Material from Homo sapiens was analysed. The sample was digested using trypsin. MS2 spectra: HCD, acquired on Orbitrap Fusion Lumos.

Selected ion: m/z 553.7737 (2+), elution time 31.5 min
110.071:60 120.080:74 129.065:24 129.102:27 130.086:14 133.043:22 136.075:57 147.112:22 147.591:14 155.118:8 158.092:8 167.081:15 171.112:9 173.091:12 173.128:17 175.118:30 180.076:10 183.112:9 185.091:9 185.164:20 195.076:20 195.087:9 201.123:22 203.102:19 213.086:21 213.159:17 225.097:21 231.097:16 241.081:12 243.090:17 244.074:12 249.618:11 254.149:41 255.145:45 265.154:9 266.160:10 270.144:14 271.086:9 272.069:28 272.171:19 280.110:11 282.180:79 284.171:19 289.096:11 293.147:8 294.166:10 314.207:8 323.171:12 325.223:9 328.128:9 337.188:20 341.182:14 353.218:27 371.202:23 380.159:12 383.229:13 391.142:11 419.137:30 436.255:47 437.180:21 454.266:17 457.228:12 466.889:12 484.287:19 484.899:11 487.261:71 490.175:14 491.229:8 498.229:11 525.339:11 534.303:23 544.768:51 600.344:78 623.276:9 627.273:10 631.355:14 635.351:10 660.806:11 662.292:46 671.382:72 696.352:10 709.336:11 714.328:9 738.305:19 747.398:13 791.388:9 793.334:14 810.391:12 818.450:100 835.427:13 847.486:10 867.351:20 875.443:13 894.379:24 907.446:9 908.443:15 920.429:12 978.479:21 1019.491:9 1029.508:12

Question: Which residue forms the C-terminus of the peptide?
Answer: Arginine, written R.

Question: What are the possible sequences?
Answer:
1) QC[Carbamidomethyl]FALSQPR, secure

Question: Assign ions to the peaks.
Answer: imm F (120.08); imm C(cam) (133.04); y1-NH3 (158.09); y1 (175.12); y2-NH3 (255.15); b2-H2O (271.09); b2-NH3 (272.07); y2 (272.17); b2 (289.10); b3-NH3 (419.14); y4 (487.26); b4-NH3 (490.18); precursor-H2O^2 (544.77); y5 (600.34); y6 (671.38); y7 (818.45); y8 (978.48)